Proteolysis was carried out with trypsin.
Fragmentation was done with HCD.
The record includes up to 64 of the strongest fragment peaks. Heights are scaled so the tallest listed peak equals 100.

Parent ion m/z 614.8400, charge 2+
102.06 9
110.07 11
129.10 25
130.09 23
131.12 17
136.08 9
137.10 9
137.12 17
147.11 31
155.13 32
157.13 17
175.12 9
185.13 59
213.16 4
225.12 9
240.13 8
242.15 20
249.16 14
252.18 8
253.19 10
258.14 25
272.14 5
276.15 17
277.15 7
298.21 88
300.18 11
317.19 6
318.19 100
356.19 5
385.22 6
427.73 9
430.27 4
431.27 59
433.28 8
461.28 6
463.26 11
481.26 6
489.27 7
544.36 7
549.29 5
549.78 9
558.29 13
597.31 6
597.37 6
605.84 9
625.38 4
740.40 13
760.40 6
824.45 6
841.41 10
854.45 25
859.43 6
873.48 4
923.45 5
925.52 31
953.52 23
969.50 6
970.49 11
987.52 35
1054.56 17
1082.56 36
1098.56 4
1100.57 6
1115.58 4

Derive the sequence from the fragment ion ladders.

With a charge of 2+, the precursor at m/z 614.8400 amounts to 1227.665 Da as a neutral molecule.

y ions, from the C-terminus, starting at water plus a proton (19.018):
y1 147.11: +128.09 = K
y2 276.15: +129.04 = E
y4 489.27: +213.12 = maybe G + R, or N + V; order not shown
y6 760.40: +271.13 = maybe D + R; order not shown
y7 873.48: +113.08 = L/I
y8 987.52: +114.04 = N
y9 1115.58: +128.06 = Q
Gap from the last y ion to MH+: 113.09 = L/I

b-ion series, N-terminus onward, starting at 1.007 (a proton):
b2 242.15: +241.14 = maybe L/I + Q; order not shown
b3 356.19: +114.04 = N
b5 625.38: +269.19 = maybe L/I + R; order not shown
b6 740.40: +115.02 = D
b7 854.45: +114.05 = N
b8 953.52: +99.07 = V
b9 1082.56: +129.04 = E
Difference between MH+ less water and the last b ion: 128.10 = K

Across the two ladders, b 625.38 to the complement of y 760.40: 156.10 = R

The assignment is LQNIRDNVEK, and calculation gives its mass as 1227.657 Da. The mass differences alone cannot distinguish L from I.

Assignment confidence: fairly high, 90%
Assigned peaks:
| m/z | ion |
|---|---|
| 1082.56 | b9 |
| 987.52 | y8 |
| 147.11 | y1 |
| 925.52 | a8 |
| 854.45 | b7 |
| 258.14 | y2-H2O |
| 129.10 | y1-H2O |
| 953.52 | b8 |
| 130.09 | y1-NH3 |
| 242.15 | b2 |
| 276.15 | y2 |
| 1054.56 | a9 |
| 558.29 | y9^2+ |
| 740.40 | b6 |
| 970.49 | y8-NH3 |
| 102.06 | Imm-E |
| 225.12 | b2-NH3 |
| 605.84 | precursor-H2O^2+ |
| 549.78 | y9-NH3^2+ |
| 427.73 | b7^2+ |
| 489.27 | y4 |
| 760.40 | y6 |
| 969.50 | y8-H2O |
| 385.22 | internal IRD |
| 356.19 | b3 |
| 549.29 | y9-H2O^2+ |
| 873.48 | y7 |
| 1098.56 | y9-NH3 |
| 625.38 | b5 |
| 1115.58 | y9 |